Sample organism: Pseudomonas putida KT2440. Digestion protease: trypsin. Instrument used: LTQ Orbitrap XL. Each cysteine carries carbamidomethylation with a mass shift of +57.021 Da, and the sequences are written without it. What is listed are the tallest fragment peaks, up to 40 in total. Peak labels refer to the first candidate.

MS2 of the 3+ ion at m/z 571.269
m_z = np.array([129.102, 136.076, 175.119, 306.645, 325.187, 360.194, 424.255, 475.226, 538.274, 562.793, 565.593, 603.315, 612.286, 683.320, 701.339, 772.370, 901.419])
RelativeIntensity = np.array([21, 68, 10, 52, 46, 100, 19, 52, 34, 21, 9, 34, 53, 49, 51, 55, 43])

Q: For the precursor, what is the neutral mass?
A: 1710.785 Da, found by subtracting 1.00728 from the m/z and multiplying the difference by 3.

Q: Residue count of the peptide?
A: The peptide has 14 residues.

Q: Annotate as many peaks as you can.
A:
360.194  y3
136.076  imm. Y
772.370  b6
612.286  y5
475.226  y4
306.645  y5++
701.339  b5
683.320  y6
901.419  b7
538.274  b4
175.119  y1
565.593  prec-NH3+++

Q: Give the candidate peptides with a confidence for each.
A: RAYFYAEQAHDGQR
Confidence in the match: confident

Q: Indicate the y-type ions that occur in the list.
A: y1, y3, y4, y5 and y6.

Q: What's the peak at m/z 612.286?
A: The ion y5 accounts for m/z 612.286: the last 5 residues (HDGQR), charge 1+.

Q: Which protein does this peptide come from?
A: guanosine-3',5'-bis(diphosphate) 3'-diphosphatase (spoT, Q88C81), residues 25 to 38.